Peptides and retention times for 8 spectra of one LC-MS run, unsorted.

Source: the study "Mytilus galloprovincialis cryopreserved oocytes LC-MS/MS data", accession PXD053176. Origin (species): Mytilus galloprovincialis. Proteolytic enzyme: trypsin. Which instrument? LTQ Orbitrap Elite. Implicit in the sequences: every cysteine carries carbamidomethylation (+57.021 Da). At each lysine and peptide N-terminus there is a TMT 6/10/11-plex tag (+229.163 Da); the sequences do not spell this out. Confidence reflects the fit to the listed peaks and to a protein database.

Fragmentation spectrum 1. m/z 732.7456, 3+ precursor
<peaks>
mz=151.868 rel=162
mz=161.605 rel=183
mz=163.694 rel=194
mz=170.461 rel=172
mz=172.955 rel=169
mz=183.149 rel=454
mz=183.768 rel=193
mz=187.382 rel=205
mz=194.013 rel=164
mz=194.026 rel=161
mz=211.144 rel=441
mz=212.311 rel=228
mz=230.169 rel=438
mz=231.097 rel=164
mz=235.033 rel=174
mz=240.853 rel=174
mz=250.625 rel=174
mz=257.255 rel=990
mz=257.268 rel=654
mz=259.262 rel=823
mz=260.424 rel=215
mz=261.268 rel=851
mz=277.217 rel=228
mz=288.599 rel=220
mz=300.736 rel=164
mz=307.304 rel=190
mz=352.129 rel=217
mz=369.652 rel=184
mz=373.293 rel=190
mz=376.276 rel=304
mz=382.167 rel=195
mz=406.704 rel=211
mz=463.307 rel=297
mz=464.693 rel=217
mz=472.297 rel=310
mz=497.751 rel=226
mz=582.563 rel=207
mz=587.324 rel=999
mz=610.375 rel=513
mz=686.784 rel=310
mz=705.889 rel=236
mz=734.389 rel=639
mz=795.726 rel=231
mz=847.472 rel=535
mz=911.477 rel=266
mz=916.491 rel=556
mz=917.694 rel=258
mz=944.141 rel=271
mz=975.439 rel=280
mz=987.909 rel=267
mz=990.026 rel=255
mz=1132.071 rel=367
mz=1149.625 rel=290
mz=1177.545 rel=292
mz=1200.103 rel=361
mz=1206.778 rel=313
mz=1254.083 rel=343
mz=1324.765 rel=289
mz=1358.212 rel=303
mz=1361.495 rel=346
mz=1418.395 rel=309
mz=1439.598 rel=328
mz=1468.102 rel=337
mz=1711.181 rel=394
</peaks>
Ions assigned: 376.28 y1 +K, 463.31 y2 +S, 610.38 y3 +F, 1149.63 y8, 472.30 b2 +IE, 587.32 b3 +D, 734.39 b4 +F, 847.47 b5 +L, 916.49 b6-H2O, 230.17 tag ion
Best candidate: IEDFLSIPLAEEFSK (high, 99%)
Eluted at 208.8 min

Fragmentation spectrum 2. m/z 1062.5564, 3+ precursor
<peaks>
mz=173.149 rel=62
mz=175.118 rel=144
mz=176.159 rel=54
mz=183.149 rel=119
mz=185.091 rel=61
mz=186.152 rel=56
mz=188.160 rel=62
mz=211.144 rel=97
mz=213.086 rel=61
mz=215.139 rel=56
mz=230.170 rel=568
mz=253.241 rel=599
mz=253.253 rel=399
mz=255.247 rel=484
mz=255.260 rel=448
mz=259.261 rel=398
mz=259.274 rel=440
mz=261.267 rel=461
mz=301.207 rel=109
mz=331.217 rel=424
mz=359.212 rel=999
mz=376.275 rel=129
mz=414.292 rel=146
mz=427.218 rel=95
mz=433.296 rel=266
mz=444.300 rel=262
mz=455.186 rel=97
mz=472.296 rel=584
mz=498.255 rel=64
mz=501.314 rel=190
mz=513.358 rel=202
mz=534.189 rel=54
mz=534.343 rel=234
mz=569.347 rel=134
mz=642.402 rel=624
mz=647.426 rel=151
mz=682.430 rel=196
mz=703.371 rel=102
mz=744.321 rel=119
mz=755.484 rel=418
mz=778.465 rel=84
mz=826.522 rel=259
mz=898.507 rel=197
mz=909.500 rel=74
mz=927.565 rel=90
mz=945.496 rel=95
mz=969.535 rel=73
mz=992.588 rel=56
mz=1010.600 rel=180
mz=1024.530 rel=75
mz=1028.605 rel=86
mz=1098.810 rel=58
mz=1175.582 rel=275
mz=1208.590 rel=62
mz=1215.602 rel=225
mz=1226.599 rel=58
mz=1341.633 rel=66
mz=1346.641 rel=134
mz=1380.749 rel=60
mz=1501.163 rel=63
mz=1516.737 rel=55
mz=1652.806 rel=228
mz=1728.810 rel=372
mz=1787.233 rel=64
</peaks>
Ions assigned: 175.12 y1 +R, 501.31 y4 +NVL, 703.37 y6 +SD, 945.50 y8 +IE, 1175.58 y10 +TE, 1516.74 y13 +QNV, 1728.81 y15 +PD, 301.21 b1 +A, 414.29 b2 +L, 513.36 b3 +V, 642.40 b4 +E, 755.48 b5 +L, 826.52 b6 +A, 927.57 b7 +T, 1028.61 b8 +T, 1010.60 b8-H2O, 455.19 internal PDQN, 230.17 tag ion
Best candidate: ALVELATTLGQMPDQNVTEIESDNVLR (high, 99%)
Apparently also in the isolation window: ELPITDAMDMMLTGK, charge 2, m/z 1062.56; its peaks: 376.28 y1, 433.30 y2, 472.30 b2, 534.34 y3, 569.35 b3, 647.43 y4, 682.43 b4, 778.47 y5, 898.51 b6, 1024.53 y7, 1215.60 b9, 1341.63 y10, 1346.64 b10
Eluted at 198.6 min

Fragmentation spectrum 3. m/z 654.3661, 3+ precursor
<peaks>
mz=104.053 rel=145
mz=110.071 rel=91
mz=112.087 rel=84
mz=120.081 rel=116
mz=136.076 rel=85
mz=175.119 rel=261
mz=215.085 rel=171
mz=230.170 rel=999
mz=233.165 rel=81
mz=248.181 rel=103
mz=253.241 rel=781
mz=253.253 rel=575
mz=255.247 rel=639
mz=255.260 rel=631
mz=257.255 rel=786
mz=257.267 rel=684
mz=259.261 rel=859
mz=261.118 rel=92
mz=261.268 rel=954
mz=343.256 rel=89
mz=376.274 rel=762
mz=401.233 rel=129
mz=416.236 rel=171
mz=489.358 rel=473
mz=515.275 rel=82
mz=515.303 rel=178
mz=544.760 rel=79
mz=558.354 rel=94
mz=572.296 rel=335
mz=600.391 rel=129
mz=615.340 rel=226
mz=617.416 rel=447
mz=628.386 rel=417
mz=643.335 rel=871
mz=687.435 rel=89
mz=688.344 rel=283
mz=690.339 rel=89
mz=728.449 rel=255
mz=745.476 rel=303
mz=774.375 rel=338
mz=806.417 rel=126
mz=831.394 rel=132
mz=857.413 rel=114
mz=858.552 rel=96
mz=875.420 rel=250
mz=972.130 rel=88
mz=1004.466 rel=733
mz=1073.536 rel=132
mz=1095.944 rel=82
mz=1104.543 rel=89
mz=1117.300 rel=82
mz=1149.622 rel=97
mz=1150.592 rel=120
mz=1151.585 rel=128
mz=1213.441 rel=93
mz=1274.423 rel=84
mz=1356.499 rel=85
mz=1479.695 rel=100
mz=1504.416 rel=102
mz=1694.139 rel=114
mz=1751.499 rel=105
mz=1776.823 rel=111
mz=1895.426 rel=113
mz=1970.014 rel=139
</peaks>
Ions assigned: 376.27 y1 +K, 489.36 y2 +L, 617.42 y3 +Q, 745.48 y4 +Q, 858.55 y5 +I, 401.23 b2 +GN, 515.28 b3 +N, 572.30 b4 +G, 643.34 b5 +A, 774.38 b6 +M, 875.42 b7 +T, 1004.47 b8 +E, 600.39 y3-NH3, 728.45 y4-NH3, 857.41 b7-H2O, 615.34 a5, 104.05 imm(M), 230.17 tag ion
Best candidate: GNNGAMTEVIQQLK (high, 99%)
Eluted at 134.7 min

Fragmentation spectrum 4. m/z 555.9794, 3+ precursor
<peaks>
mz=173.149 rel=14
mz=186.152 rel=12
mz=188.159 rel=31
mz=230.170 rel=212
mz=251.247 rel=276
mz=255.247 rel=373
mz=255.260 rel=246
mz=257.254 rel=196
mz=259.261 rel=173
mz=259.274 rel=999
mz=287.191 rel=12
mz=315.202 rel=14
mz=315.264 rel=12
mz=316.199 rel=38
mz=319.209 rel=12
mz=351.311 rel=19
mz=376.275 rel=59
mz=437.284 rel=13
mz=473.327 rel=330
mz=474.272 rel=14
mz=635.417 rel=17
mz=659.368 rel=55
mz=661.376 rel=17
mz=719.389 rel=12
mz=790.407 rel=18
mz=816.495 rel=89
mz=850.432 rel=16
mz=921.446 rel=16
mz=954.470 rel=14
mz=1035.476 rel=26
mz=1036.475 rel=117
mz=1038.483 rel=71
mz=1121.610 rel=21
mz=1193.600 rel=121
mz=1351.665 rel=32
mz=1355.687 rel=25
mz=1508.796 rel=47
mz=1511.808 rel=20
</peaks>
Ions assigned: 376.28 y1 +K, 473.33 y2 +P, 719.39 y4 +MD, 850.43 y5 +M, 287.19 b1 +G, 816.50 b4 +GKD, 474.27 b5^2 +M, 1193.60 b7 +MD, 230.17 tag ion
Best candidate: GGKDMMDPK (high, 99%)
Eluted at 83.3 min

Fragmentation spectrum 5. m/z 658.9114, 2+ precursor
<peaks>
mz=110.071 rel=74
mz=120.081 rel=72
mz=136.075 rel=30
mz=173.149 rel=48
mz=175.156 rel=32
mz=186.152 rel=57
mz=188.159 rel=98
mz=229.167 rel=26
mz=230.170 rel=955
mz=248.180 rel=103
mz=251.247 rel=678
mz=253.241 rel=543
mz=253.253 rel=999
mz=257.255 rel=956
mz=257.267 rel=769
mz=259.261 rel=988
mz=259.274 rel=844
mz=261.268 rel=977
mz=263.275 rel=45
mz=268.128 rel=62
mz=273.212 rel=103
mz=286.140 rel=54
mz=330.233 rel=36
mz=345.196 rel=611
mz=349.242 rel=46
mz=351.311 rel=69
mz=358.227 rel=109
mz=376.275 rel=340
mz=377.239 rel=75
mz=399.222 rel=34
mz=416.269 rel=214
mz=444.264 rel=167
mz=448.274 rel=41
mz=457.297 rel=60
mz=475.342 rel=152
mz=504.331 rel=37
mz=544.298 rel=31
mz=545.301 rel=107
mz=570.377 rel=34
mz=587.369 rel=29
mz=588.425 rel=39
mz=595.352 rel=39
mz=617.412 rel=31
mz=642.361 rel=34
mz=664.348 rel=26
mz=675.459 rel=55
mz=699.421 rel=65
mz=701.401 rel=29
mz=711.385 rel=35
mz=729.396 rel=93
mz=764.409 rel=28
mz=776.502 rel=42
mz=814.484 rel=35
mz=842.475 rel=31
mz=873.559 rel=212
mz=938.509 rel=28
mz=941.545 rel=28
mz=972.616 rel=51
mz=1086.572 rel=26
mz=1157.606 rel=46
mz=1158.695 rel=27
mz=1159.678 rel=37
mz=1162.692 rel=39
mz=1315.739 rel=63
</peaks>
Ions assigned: 376.28 y1 +K, 475.34 y2 +V, 588.43 y3 +I, 675.46 y4 +S, 776.50 y5 +T, 873.56 y6 +P, 972.62 y7 +V, 345.20 b1 +D, 444.26 b2 +V, 642.36 b4 +PT, 729.40 b5 +S, 842.48 b6 +I, 941.55 b7 +V, 711.39 b5-H2O, 416.27 a2, 701.40 a5, 814.48 a6, 230.17 tag ion
Best candidate: DVPTSIVK (high, 99%)
Eluted at 103.7 min

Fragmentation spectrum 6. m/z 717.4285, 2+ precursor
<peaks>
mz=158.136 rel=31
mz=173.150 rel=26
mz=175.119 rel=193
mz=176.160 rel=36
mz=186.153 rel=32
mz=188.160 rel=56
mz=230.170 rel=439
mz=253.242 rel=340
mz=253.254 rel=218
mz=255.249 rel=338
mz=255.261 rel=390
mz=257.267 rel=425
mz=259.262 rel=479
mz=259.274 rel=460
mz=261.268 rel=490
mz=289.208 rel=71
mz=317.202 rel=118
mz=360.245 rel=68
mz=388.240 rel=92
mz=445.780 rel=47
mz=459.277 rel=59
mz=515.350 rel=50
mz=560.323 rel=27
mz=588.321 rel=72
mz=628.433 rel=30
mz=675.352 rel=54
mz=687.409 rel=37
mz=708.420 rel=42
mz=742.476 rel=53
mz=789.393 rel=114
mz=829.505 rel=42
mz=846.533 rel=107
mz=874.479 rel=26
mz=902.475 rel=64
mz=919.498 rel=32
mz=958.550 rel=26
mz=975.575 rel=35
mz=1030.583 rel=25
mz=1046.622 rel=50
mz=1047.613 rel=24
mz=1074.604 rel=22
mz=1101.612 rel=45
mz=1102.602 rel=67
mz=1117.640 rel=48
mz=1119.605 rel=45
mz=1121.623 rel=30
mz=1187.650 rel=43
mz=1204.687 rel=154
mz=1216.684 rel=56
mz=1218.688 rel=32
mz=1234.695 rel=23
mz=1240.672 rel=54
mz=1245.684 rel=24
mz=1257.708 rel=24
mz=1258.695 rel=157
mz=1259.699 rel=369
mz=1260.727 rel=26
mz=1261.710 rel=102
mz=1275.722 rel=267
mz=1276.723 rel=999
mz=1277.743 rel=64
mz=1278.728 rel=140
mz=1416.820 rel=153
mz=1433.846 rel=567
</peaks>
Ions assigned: 175.12 y1 +R, 846.53 y5, 975.58 y6 +E, 1046.62 y7 +A, 1117.64 y8 +A, 317.20 b1 +S, 388.24 b2 +A, 459.28 b3 +A, 588.32 b4 +E, 675.35 b5 +S, 789.39 b6 +N, 902.48 b7 +L, 515.35 y2-NH3, 628.43 y3-NH3, 742.48 y4-NH3, 829.51 y5-NH3, 958.55 y6-NH3, 289.21 a1, 360.25 a2, 560.32 a4, 874.48 a7, 708.42 precursor-H2O^2, 1433.85 precursor, 230.17 tag ion
Best candidate: SAAESNLKR (high, 99%)
Eluted at 58.6 min

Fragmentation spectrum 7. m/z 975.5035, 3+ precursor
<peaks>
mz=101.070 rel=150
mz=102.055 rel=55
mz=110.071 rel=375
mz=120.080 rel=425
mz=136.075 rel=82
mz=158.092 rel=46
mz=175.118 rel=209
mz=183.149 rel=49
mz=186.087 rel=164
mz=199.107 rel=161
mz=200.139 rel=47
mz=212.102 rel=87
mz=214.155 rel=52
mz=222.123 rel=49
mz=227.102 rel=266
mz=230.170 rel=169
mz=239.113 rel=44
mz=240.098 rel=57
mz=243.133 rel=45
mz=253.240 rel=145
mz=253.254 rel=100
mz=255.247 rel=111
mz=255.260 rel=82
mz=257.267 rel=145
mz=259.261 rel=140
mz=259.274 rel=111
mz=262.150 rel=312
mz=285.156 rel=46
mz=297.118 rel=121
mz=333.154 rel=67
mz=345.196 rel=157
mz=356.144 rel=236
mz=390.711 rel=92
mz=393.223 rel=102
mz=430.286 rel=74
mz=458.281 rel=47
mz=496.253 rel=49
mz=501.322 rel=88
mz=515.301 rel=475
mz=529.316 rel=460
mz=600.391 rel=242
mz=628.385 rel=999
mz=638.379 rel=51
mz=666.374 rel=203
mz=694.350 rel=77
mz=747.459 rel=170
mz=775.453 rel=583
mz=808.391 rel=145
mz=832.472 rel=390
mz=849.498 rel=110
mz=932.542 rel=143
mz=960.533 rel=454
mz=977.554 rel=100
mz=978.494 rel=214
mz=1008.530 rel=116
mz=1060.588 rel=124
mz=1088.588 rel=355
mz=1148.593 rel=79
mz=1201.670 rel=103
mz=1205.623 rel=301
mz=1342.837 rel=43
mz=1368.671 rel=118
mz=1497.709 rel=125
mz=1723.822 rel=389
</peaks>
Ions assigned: 175.12 y1 +R, 393.22 y3 +FA, 694.35 y6 +ATE, 808.39 y7 +N, 978.49 y9 +GL, 1148.59 y11 +GL, 1205.62 y12 +G, 1723.82 y16, 345.20 b1 +D, 458.28 b2 +L, 515.30 b3 +G, 628.39 b4 +L, 775.45 b5 +F, 832.47 b6 +G, 960.53 b7 +Q, 1088.59 b8 +Q, 1201.67 b9 +I, 158.09 y1-NH3, 430.29 a2, 600.39 a4, 747.46 a5, 932.54 a7, 1060.59 a8, 186.09 internal GQ, 199.11 internal PE-CO, 227.10 internal PE, 285.16 internal GLN, 333.15 internal FGQ, 356.14 internal PEE, 101.07 imm(Q), 102.06 imm(E), 120.08 imm(F), 136.08 imm(Y), 230.17 tag ion
Best candidate: DLGLFGQQIPEEYGGLGLNATEFAR (high, 99%)
Eluted at 189.5 min

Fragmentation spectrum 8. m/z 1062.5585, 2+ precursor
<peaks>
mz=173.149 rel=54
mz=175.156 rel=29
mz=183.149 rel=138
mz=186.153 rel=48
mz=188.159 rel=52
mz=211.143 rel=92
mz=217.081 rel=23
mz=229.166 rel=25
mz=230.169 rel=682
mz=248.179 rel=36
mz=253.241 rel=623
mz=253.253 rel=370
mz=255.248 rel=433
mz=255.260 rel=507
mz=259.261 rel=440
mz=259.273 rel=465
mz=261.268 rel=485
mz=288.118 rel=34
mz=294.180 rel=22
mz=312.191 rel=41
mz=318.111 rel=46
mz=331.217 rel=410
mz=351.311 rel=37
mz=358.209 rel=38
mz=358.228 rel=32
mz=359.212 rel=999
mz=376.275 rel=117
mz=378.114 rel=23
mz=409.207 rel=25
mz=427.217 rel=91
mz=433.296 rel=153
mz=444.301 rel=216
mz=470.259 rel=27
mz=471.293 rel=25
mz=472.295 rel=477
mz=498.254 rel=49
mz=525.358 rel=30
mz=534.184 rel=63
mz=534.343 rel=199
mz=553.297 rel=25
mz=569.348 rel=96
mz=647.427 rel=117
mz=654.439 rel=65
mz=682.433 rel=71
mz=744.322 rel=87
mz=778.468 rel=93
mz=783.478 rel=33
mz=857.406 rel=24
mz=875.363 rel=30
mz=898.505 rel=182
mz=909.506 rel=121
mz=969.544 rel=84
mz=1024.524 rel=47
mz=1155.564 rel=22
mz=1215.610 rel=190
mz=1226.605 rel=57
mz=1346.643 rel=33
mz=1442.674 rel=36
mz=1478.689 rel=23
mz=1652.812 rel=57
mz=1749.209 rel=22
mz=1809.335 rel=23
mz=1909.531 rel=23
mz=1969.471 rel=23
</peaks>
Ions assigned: 376.28 y1 +K, 433.30 y2 +G, 534.34 y3 +T, 647.43 y4 +L, 778.47 y5 +M, 909.51 y6 +M, 1024.52 y7 +D, 1155.56 y8 +M, 1226.61 y9 +A, 1442.67 y11 +TD, 1652.81 y13 +PI, 359.21 b1 +E, 472.30 b2 +L, 569.35 b3 +P, 682.43 b4 +I, 783.48 b5 +T, 898.51 b6 +D, 969.54 b7 +A, 1215.61 b9 +MD, 1346.64 b10 +M, 331.22 a1, 444.30 a2, 654.44 a4, 183.15 internal LP-CO, 211.14 internal LP, 217.08 internal TD, 288.12 internal TDA, 294.18 internal PIT-H2O, 312.19 internal PIT, 318.11 internal DAM, 378.11 internal MDM, 427.22 internal PITD, 498.25 internal PITDA, 230.17 tag ion
Best candidate: ELPITDAMDMMLTGK (high, 99%)
Eluted at 199.2 min